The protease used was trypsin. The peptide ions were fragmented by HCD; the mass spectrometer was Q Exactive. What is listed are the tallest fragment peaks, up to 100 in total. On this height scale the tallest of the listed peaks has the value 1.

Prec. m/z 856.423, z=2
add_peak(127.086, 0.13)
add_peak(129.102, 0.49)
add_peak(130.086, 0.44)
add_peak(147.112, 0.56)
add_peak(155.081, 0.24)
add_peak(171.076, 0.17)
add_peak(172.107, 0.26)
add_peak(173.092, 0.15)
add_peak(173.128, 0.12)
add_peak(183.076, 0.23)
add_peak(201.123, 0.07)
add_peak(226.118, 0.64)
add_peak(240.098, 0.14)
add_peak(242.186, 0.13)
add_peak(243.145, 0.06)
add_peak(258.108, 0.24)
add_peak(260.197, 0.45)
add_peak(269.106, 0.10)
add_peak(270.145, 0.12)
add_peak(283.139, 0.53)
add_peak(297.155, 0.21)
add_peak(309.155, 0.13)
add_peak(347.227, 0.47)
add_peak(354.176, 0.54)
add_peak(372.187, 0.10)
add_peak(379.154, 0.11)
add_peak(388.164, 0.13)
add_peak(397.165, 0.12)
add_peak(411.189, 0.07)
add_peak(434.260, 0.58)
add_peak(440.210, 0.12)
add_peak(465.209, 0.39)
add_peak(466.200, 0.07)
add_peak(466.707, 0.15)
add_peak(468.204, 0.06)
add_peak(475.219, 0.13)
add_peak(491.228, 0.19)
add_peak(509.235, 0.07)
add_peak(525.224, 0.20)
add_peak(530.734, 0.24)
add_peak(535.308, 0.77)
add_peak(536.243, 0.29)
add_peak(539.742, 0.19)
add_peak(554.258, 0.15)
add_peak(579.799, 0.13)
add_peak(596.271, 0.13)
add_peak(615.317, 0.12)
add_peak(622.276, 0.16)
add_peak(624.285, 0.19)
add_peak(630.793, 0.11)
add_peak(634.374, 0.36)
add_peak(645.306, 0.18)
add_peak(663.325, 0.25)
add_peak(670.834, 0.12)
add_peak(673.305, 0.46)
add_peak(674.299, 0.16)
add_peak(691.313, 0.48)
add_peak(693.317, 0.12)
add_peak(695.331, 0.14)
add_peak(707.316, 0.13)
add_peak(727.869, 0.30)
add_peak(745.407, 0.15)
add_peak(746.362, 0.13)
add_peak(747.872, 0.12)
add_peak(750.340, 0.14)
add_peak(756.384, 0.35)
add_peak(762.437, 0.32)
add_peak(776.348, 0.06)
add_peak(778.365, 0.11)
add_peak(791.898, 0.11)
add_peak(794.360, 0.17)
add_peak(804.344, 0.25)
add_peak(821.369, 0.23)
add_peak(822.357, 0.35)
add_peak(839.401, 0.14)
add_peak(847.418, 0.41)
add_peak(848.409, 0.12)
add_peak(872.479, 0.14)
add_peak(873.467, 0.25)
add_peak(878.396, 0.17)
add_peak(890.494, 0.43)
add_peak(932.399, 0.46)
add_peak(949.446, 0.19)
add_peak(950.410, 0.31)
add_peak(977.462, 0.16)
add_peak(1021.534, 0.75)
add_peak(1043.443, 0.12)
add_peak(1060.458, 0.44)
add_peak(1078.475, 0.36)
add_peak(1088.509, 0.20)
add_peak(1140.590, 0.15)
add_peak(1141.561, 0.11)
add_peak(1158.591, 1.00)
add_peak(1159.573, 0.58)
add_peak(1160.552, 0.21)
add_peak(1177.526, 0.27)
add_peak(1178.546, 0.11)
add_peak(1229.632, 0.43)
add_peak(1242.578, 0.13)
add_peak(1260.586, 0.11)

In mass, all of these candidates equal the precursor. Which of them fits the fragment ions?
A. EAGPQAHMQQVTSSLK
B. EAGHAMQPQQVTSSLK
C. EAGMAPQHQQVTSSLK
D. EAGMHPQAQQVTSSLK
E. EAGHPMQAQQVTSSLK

A, namely EAGPQAHMQQVTSSLK.

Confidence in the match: very strong
Fragment assignments:
y10: 1158.591
y5: 535.308
y9: 1021.534
internal-PQ: 226.118
y4: 434.260
y1: 147.112
internal-AGPQ: 354.176
internal-GPQ: 283.139
y1-18: 129.102
b7: 691.313
y3: 347.227
b7-18: 673.305
b9-18: 932.399
y2: 260.197
b10-18: 1060.458
y1-17: 130.086
y8: 890.494
y11: 1229.632
precursor-18^2: 847.418
b5-18: 465.209
b10: 1078.475
y6: 634.374
b8: 822.357
y14^2: 756.384
y7: 762.437
b9: 950.410
y13^2: 727.869
b6-18: 536.243
b11: 1177.526
y8-17: 873.467
b8-18: 804.344
b10-18^2: 530.734
b3: 258.108
internal-GP: 155.081
b2-18: 183.076
internal-PQA: 297.155
internal-HMQQ: 525.224
b10^2: 539.742
a8: 794.360
y7-17: 745.407
a2: 173.092
y10-18: 1140.590
b6: 554.258
b9-18^2: 466.707
y8-18: 872.479
b3-18: 240.098
y2-18: 242.186
internal-GP-28: 127.086
y10^2: 579.799
internal-MQQ: 388.164
internal-VT-28: 173.128
internal-PQAHMQ: 693.317
y11^2: 615.317
internal-HMQ: 397.165
y14-17^2: 747.872
y12-17^2: 670.834
b12-18: 1260.586
y15^2: 791.898
y10-17: 1141.561
b12-18^2: 630.793
internal-HM: 269.106
internal-VT: 201.123
internal-QAHM: 468.204